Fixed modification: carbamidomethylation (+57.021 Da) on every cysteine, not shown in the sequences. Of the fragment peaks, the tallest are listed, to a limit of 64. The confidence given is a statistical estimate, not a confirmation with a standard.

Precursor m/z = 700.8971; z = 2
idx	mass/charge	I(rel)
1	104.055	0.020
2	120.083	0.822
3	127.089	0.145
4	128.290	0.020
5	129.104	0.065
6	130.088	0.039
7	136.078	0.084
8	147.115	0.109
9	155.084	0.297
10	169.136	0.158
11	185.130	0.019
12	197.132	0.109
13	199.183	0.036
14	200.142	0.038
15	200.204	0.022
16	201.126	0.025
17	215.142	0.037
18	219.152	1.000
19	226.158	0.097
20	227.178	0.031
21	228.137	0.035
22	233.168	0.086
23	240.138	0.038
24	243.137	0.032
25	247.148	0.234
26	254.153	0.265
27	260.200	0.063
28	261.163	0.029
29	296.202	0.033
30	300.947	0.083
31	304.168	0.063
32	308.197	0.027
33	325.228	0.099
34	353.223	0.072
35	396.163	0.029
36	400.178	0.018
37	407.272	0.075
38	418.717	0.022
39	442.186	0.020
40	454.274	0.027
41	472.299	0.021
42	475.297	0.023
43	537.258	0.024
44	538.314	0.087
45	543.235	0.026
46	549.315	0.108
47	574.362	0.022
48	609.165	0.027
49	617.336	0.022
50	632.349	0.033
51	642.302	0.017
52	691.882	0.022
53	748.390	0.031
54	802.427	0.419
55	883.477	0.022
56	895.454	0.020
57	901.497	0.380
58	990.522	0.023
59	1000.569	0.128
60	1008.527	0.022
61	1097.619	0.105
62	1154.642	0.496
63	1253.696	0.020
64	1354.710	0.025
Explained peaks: 147.115 is y1; 260.200 is y2; 407.272 is y3; 538.314 is y4; 802.427 is y6; 901.497 is y7; 1000.569 is y8; 1097.619 is y9; 549.315 is y9^2; 1154.642 is y10; 247.148 is b2; 304.168 is b3; 129.104 is y1-H2O; 130.088 is y1-NH3; 883.477 is y7-H2O; 219.152 is a2; 691.882 is precursor-H2O^2; 127.089 is int. GP-CO; 155.084 is int. GP; 169.136 is int. PV-CO; 197.132 is int. PV; 201.126 is int. VT; 233.168 is int. FL-CO; 254.153 is int. VGP; 261.163 is int. FL; 296.202 is int. PVV; 353.223 is int. VGPV; 396.163 is int. TYM; 442.186 is int. YMF; 543.235 is int. TYMF; 104.055 is immonium M; 120.083 is immonium F; 136.078 is immonium Y
Proposed peptide: FVGPVVTYMFLK - confident, 99%
PTMs: none; Molecular formula: C70H105N13O15S; Monoisotopic mass: 1399.7574 Da; Backbone bonds with an ion: 9 of 11; Measured neutral mass: 1399.780 Da; Stretches of unproven order: F1-V2, T7-Y8

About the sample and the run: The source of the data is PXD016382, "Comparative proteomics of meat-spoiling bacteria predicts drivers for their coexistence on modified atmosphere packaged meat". Protease for the digest: trypsin. Acquisition: HCD on Q Exactive HF-X.